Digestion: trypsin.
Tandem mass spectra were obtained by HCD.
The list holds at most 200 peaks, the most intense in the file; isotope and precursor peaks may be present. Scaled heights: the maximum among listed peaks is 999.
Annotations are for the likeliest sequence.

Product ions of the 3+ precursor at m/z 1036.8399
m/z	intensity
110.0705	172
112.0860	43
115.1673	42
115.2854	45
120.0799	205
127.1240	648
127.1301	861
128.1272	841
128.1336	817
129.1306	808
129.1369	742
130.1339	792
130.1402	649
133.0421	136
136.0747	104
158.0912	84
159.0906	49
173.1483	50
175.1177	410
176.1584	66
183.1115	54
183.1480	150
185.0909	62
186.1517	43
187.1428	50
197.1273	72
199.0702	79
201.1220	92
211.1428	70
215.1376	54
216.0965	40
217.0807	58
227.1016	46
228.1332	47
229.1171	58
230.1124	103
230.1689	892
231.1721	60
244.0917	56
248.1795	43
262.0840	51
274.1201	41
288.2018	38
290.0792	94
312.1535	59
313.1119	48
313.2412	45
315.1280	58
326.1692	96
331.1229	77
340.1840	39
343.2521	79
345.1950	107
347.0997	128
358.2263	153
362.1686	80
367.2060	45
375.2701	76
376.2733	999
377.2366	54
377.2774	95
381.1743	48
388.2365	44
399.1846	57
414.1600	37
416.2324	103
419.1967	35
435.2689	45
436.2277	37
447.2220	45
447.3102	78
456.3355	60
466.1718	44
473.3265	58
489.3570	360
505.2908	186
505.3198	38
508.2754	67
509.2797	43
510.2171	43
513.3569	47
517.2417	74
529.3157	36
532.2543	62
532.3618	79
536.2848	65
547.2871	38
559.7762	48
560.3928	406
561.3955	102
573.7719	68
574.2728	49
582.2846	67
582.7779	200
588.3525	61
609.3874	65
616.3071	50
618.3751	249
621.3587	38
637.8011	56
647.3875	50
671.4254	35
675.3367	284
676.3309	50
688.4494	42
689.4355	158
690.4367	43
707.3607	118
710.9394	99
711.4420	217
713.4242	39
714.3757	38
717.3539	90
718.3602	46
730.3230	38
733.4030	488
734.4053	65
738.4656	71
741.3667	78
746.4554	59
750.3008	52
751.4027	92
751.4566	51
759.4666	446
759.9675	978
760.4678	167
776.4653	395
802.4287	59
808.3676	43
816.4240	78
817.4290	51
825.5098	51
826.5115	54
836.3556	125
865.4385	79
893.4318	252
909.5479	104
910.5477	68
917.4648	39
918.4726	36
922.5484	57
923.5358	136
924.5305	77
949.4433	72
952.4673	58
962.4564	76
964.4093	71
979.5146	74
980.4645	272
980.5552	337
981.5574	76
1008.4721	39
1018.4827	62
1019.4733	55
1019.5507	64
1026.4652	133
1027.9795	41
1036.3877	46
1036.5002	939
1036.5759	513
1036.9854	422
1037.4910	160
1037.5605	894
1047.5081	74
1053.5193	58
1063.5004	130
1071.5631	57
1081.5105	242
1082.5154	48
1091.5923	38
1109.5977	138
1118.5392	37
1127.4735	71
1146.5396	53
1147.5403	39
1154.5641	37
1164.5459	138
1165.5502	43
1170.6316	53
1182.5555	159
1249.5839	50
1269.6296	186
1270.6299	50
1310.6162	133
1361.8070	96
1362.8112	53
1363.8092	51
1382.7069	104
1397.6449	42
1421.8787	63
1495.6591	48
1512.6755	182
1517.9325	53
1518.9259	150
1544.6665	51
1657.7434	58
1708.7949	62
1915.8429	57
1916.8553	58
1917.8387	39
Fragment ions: imm(F) (120.0799) | reporter (127.1240) | reporter (127.1301) | reporter (128.1272) | reporter (128.1336) | reporter (129.1306) | reporter (129.1369) | reporter (130.1339) | reporter (130.1402) | imm(C(cam)) (133.0421) | internal LT-CO (187.1428) | internal LT-H2O (197.1273) | internal SE-H2O (199.0702) | internal LD-CO (201.1220) | internal LT (215.1376) | internal QS (216.0965) | internal SE (217.0807) | internal LD (229.1171) | internal TQ (230.1124) | tag ion (230.1689) | tag ion 13C (231.1721) | internal C[Carbamidomethyl]E-CO (262.0840) | internal LC[Carbamidomethyl] (274.1201) | internal C[Carbamidomethyl]E (290.0792) | internal QSD-H2O (313.1119) | internal QSD (331.1229) | internal C[Carbamidomethyl]EG (347.0997) | b1 (358.2263) | y1 (376.2733) | y1 13C (377.2774) | y2 (489.3570) | b2 (505.2908) | y3 (560.3928) | y3 13C (561.3955) | b3 (618.3751) | y4-H2O (671.4254) | y4 (689.4355) | y4 13C (690.4367) | b4 (733.4030) | b4 13C (734.4053) | y5 (776.4653) | a5 (865.4385) | b5 (893.4318) | y6 (923.5358) | a6 (952.4673) | b6-H2O (962.4564) | b6 (980.4645) | y7 (980.5552) | y7 13C (981.5574) | a7 (1053.5193) | b7-H2O (1063.5004) | b7 (1081.5105) | b7 13C (1082.5154) | y8-H2O (1091.5923) | y8 (1109.5977) | a8 (1154.5641) | b8-H2O (1164.5459) | b8-H2O 13C (1165.5502) | b8 (1182.5555) | y9 (1269.6296) | y9 13C (1270.6299) | b9 (1310.6162) | y10 (1382.7069) | b10 (1397.6449) | b11-NH3 (1495.6591) | b11 (1512.6755) | b13-H2O (1708.7949)
Rank 1: [TMT6plex]-QFLDC[Carbamidomethyl]STTQSDLTLC[Carbamidomethyl]EGFSEALK[TMT6plex]
Certainty: secure, 99%
Mass error: -7.0 ppm
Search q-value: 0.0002
Measured neutral mass: 3107.498 Da
Probably mixed in: [TMT6plex]-DGDVTVTNDGATILSMMDVDHQIAK[TMT6plex] (3+), giving y2 (447.3102) | b3 (517.2417) | b4 (616.3071) | y4 (688.4494) | b5 (717.3539) | b6 (816.4240) | y5 (825.5098) | b9 (1146.5396)